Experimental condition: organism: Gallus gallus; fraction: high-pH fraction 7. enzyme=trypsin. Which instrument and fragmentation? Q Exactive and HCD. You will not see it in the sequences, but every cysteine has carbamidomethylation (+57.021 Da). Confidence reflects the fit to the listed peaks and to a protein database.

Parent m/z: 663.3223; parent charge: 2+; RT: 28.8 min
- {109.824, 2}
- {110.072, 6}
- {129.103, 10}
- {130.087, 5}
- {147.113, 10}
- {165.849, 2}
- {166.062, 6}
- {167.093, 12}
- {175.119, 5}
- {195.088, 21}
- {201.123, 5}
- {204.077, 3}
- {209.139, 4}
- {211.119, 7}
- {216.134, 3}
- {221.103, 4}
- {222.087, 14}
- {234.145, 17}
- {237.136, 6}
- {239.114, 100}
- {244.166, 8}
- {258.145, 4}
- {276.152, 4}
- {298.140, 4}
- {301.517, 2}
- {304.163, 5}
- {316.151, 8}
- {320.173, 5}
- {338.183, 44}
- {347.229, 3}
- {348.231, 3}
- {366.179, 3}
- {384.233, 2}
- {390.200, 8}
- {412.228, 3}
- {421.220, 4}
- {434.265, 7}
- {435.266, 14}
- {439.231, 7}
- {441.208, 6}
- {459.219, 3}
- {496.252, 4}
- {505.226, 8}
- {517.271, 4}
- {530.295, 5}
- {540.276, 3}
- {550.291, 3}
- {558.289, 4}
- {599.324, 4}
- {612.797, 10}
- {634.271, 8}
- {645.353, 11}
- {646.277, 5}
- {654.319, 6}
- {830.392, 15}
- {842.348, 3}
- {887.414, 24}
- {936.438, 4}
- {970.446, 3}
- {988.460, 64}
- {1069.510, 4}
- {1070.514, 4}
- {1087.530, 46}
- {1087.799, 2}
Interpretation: THVTGPVEDNEK (prob. 0.99)
Formula: C55H88N16O22
Intensity explained: 67%
Cleavages seen: 9 of 11
Protein's organism: Gallus gallus
Explained peaks:
ion	m/z
H immonium	110.07
y1-H2O+	129.10
y1-NH3+	130.09
y1+	147.11
int(VT)	201.12
int(HV-CO)	209.14
a2+	211.12
b2-H2O+	221.10
int(HV)	237.14
b2+	239.11
y2-H2O+	258.15
b3-H2O+	320.17
b3+	338.18
y3+	390.20
b4-H2O+	421.22
b4+	439.23
b5+	496.25
y4+	505.23
y11++	612.80
y5+	634.27
parent-H2O++	654.32
y7+	830.39
y8+	887.41
b9+	936.44
y9-H2O+	970.45
y9+	988.46
y10-H2O+	1069.51
y10-H2O+ isotope	1070.51
y10+	1087.53